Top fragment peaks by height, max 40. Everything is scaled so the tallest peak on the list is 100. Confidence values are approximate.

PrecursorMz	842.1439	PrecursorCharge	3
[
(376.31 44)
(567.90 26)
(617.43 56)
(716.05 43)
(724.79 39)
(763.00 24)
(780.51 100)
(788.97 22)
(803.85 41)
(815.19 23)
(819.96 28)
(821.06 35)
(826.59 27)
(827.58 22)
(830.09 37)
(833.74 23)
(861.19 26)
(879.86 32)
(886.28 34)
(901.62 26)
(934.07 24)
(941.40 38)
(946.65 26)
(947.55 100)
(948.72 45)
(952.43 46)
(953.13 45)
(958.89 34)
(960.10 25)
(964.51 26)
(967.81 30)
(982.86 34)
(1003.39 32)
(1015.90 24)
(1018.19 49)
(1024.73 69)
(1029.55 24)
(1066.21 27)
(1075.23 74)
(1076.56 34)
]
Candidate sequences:
1. (+229.16)-ASSSTINLMVNTEPLFLTK(+229.16) - 60%
Annotated peaks:
y1 376.31
b9^2+ 567.90
b10^2+ 617.43
b12-18^2+ 716.05
b12^2+ 724.79
b13-18^2+ 780.51
y6 947.55
y6 isotope 948.72
b16^2+ 967.81
b8 1003.39
b17^2+ 1024.73
b18-18^2+ 1066.21
b18^2+ 1075.23
y7 1076.56

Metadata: Sample organism: Mus musculus. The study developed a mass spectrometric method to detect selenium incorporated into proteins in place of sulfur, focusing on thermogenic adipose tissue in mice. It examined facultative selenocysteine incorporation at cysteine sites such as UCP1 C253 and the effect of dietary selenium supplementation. The proteins were cleaved with trypsin. Acquisition details: instrument LTQ Orbitrap Velos, fragmentation CID. Low-resolution MS/MS; allow 0.5 m/z on fragment masses.